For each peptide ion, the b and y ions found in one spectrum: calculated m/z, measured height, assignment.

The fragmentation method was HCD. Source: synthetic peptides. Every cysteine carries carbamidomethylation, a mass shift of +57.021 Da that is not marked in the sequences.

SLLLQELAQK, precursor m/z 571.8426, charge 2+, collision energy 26
147.113	9	y1
201.123	75	b2
275.171	7	y2
314.207	68	b3
346.208	20	y3
358.701	5	y6(2+)
415.243	8	y7(2+)
427.292	11	b4
459.293	12	y4
471.785	28	y8(2+)
528.327	2	y9(2+)
555.350	2	b5
588.335	31	y5
684.393	5	b6
716.394	89	y6
797.477	3	b7
829.478	100	y7
868.514	3	b8
942.562	77	y8
996.572	1	b9

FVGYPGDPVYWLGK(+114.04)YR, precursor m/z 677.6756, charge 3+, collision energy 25
175.119	3	y1
247.144	17	b2
304.166	13	b3
338.182	5	y2
375.716	3	y5(2+)
467.229	10	b4
468.756	3	y6(2+)
550.288	5	y7(2+)
564.282	2	b5
580.320	2	y3
621.303	2	b6
637.342	40	y4
648.348	10	y9(2+)
736.330	6	b7
750.426	21	y5
782.899	100	y12(2+)
864.431	5	y13(2+)
892.941	21	y14(2+)
932.451	11	b9
936.505	19	y6
942.476	4	y15(2+)
1095.515	13	b10
1099.568	13	y7
1281.594	4	b11
1295.690	9	y9

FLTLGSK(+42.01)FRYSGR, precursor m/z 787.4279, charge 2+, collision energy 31
175.119	51	y1
232.140	9	y2
261.160	100	b2
319.172	11	y3
362.207	84	b3
482.236	39	y4
606.828	15	y10(2+)
657.352	63	y11(2+)
713.894	19	y12(2+)
1092.620	14	b9
1099.564	12	y9
1399.737	42	b12

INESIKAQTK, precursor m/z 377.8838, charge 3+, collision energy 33
147.113	34	y1
228.134	9	b2
248.160	45	y2
288.179	10	y5(2+)
344.721	8	y6(2+)
376.219	21	y3
388.237	30	y7(2+)
447.256	100	y4
452.759	19	y8(2+)
493.269	6	b9(2+)
509.780	24	y9(2+)
575.351	79	y5
688.435	24	y6
775.467	54	y7
904.510	6	y8